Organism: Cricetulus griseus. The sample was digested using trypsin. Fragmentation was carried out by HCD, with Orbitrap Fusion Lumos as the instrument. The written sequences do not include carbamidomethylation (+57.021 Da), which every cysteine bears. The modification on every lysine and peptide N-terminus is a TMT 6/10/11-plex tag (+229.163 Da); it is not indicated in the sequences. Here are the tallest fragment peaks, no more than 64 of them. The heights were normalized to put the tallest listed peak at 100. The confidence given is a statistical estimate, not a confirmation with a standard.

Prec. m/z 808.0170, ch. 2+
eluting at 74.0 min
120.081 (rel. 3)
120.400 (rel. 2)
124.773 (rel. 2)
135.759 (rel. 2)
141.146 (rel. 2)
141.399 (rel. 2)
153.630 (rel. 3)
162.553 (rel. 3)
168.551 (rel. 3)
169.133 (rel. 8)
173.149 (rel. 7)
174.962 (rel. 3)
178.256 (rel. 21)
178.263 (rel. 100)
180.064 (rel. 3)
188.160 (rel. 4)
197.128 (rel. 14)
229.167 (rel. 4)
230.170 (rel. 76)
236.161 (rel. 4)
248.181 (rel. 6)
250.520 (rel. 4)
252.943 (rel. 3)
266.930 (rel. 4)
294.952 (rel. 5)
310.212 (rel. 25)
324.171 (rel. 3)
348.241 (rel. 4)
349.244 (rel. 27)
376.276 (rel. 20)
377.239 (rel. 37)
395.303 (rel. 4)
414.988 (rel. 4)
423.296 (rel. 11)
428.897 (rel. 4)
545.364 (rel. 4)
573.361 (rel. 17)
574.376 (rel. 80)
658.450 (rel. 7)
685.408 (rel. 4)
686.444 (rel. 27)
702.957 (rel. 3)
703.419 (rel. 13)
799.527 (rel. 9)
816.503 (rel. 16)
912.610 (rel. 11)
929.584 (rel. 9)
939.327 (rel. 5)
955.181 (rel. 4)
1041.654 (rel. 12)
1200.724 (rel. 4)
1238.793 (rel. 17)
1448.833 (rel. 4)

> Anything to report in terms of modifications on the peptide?
None to report.

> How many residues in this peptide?
Residue count: 10.

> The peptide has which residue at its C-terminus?
K, lysine.

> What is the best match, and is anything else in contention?
FPVLILEPTK
ID confidence: 0.99

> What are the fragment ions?
574.376 → y3
230.170 → tag ion
377.239 → b1
349.244 → a1
686.444 → b4
310.212 → internal PVL
376.276 → y1
1238.793 → y9
573.361 → b3
816.503 → y5
197.128 → internal PV
703.419 → y4
1041.654 → b7
423.296 → internal PVLI
912.610 → b6
929.584 → y6
799.527 → b5
169.133 → internal PV-CO
658.450 → a4
545.364 → a3
685.408 → y4-H2O
120.081 → imm. F

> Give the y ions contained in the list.
y1, y3, y4, y5, y6 and y9.

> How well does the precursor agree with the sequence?
The calculated m/z is 808.0154, so the error is +2.0 ppm.